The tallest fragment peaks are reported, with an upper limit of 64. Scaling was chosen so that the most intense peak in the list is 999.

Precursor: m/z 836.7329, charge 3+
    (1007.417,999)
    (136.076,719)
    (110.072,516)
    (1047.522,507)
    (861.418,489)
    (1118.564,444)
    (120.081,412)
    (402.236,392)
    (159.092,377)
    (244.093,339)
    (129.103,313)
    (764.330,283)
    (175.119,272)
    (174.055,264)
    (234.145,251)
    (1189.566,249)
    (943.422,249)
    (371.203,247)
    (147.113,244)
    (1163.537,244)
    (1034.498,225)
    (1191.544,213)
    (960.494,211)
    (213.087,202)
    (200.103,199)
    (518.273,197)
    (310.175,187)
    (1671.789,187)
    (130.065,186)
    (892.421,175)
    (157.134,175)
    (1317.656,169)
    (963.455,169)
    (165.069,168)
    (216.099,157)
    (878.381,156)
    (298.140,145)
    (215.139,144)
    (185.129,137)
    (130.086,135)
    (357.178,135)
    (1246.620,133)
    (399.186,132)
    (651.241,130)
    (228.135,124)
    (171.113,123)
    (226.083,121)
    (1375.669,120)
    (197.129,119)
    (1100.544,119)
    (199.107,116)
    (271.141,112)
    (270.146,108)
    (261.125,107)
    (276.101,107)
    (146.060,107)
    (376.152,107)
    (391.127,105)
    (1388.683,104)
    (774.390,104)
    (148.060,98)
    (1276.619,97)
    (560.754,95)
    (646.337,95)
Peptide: M[Oxidation]QDM[Oxidation]LLNEIAAQASVSQQFHSK
Estimated probability: 99%
Other possibilities: none close
PTMs: oxidation on M1 and oxidation on M4 | Error: -0.6 ppm | Bonds covered: 19 of 21 | Order not fixed by the main ion series: M1-Q2, M4-L5
Peaks accounted for: [(110.07, "imm. H"), (120.08, "imm. F"), (129.10, "y1-H2O"), (130.09, "y1-NH3"), (147.11, "y1"), (157.13, "internal IA-CO"), (185.13, "internal IA"), (200.10, "internal AQ"), (216.10, "internal SQ"), (228.14, "internal LN"), (234.15, "y2"), (244.09, "internal QD"), (261.13, "internal M[Oxidation]L"), (271.14, "internal AAQ"), (276.10, "b2"), (357.18, "internal LNE"), (371.20, "y3"), (376.15, "internal DM[Oxidation]L"), (391.13, "b3"), (518.27, "y4"), (646.34, "y5"), (651.24, "b5"), (764.33, "b6"), (774.39, "y6"), (861.42, "y7"), (878.38, "b7"), (943.42, "b8-CH4SO"), (960.49, "y8"), (1007.42, "b8"), (1047.52, "y9"), (1100.54, "y10-H2O"), (1118.56, "y10"), (1163.54, "a10"), (1191.54, "b10"), (1246.62, "y11"), (1317.66, "y12"), (1388.68, "y13")]

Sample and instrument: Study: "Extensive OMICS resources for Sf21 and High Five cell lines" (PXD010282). Organisms in this study: Spodoptera frugiperda and Trichoplusia ni. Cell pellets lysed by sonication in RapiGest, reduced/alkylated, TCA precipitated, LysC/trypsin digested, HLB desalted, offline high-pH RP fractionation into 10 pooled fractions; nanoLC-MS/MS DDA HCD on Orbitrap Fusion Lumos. Recorded for this sample: strain: Sf21; material: cells; extract: tryptic peptides, high pH reversed-phase prefractionated; method: MaxQuant Andromeda peak list, HCD FTMS. Protease used: trypsin. These are deconvoluted peaks, so an ion of higher charge, the precursor included, can appear at its 1+ m/z.